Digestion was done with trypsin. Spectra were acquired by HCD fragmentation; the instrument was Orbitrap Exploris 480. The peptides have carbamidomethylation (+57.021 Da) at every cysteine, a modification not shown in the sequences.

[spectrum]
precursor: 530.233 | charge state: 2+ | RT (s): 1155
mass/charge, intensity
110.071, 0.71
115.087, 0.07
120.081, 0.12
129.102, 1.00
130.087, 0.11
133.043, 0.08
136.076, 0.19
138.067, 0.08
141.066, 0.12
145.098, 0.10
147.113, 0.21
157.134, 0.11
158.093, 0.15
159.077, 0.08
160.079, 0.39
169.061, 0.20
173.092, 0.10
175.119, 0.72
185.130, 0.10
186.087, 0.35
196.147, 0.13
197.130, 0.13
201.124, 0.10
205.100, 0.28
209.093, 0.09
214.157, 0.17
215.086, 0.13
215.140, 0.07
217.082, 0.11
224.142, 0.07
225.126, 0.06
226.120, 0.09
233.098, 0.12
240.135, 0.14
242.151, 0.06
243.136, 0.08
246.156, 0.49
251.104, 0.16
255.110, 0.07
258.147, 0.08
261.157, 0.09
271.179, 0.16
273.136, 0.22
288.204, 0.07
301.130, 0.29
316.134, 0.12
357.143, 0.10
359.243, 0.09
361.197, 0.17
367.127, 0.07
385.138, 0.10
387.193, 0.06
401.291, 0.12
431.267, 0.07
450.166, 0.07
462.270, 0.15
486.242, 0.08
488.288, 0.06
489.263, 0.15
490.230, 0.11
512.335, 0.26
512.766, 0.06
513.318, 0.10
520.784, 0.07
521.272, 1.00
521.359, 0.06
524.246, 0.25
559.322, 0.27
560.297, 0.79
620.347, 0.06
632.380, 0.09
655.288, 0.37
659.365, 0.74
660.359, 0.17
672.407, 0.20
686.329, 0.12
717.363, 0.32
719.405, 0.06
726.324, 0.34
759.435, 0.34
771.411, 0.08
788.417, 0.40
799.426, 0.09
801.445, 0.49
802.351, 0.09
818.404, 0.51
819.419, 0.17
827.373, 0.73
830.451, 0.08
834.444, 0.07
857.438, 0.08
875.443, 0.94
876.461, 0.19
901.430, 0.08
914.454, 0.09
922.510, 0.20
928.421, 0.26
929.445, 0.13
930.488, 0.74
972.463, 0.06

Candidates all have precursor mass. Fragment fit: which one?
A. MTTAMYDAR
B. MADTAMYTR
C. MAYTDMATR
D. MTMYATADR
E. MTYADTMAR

Answer: A
Count the b and y ions that match: 8 for A, 2 for B, 2 for C, 4 for D and 5 for E.

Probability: 99%
Interpreted peaks:
175.119 y1 +R
246.156 y2 +A
524.246 y4 +YD
655.288 y5 +M
726.324 y6 +A
827.373 y7 +T
928.421 y8 +T
233.098 b2 +MT
158.093 y1-17
215.086 b2-18
316.134 b3-18
205.100 a2
136.076 imm. Y